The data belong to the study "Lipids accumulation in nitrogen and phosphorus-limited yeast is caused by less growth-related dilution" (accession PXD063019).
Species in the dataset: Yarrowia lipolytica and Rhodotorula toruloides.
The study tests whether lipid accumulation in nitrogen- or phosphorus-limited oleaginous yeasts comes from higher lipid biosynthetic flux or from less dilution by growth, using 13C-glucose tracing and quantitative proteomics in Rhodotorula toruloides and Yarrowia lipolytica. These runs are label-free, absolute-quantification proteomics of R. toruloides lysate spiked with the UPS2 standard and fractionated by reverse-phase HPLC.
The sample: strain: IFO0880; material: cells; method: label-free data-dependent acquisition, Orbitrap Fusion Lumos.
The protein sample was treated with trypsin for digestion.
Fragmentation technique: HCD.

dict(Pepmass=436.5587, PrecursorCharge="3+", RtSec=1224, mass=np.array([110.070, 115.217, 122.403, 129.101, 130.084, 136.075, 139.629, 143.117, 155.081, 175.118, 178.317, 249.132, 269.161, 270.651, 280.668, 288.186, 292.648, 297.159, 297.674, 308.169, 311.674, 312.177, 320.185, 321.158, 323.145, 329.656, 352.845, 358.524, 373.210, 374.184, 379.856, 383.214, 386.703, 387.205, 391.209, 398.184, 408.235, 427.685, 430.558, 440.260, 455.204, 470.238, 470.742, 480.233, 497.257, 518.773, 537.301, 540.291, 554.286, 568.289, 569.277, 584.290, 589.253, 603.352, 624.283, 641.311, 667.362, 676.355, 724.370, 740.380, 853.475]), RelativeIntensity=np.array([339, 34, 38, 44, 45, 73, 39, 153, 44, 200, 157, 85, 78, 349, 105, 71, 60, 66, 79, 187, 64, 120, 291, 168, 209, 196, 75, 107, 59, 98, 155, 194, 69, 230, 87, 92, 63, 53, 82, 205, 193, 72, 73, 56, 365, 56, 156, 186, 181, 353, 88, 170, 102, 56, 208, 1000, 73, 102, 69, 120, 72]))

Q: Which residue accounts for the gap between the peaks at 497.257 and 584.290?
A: The step is 87.033; serine (S) has residue mass 87.032 and matches it.

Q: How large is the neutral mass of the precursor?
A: A neutral mass of 1306.654 Da follows from (m/z − 1.00728) × 3.

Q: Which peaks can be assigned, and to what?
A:
y_1: 175.118
y_2: 312.177
y_3: 383.214
y_4: 497.257
y_4(2+): 249.132
y_5: 584.290
y_5(2+): 292.648
y_6: 641.311
y_6(2+): 321.158
y_7: 740.380
y_8: 853.475
y_10(2+): 569.277
y_10(3+): 379.856
b_3: 308.169
b_4: 455.204
b_5: 568.289
b_6: 667.362
b_7: 724.370
y_4-NH3: 480.233
y_6-NH3: 624.283
b_4-CH4SO: 391.209
a_2: 143.117
a_5: 540.291
precursor-H2O(3+): 430.558
int NAH: 323.145
int LHM[Oxidation]: 398.184
imm(H): 110.070

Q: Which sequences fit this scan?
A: GLHM[Oxidation]LVGSNAHR (secure, 99%)